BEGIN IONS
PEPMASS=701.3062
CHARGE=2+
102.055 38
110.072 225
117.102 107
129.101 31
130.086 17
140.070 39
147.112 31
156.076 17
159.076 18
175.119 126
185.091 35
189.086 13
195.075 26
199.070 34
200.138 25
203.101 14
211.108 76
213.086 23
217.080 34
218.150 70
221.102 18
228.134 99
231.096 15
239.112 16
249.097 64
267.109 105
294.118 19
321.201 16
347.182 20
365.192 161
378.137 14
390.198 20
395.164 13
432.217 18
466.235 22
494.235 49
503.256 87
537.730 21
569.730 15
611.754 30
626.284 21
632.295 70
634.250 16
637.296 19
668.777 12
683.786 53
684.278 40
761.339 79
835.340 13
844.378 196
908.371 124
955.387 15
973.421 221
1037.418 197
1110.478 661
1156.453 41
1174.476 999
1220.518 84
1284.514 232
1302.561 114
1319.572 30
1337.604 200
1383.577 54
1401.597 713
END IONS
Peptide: VQHEM[+15.9949]EEAQER
Assignment confidence: 0.99
Mods: oxidation on M5; Elemental formula: C55H88N18O23S; Precursor error: -0.9 ppm; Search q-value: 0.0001; Measured neutral mass: 1400.598 Da
What each peak is:
| m/z | ion |
|---|---|
| 102.055 | imm(E) |
| 110.072 | imm(H) |
| 175.119 | y1+ |
| 200.138 | a2+ |
| 211.108 | b2-NH3+ |
| 228.134 | b2+ |
| 239.112 | HE-CO internal |
| 249.097 | HE-H2O internal |
| 267.109 | HE internal |
| 347.182 | b3-H2O+ |
| 365.192 | b3+ |
| 395.164 | QHE internal |
| 432.217 | y3+ |
| 494.235 | b4+ |
| 503.256 | y4+ |
| 632.295 | y5+ |
| 761.339 | y6+ |
| 844.378 | y7-CH4SO+ |
| 908.371 | y7+ |
| 973.421 | y8-CH4SO+ |
| 1037.418 | y8+ |
| 1110.478 | y9-CH4SO+ |
| 1174.476 | y9+ |
| 1284.514 | y10-H2O+ |
| 1401.597 | parent+ |

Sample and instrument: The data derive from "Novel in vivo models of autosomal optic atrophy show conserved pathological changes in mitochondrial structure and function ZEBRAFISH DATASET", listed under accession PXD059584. Biological source: Danio rerio. Recorded for this sample: material: larval heads. Cleaved with trypsin. Analysis was carried out on Q Exactive. Processing: isotope clusters collapsed and converted to charge 1; other peaks left as measured.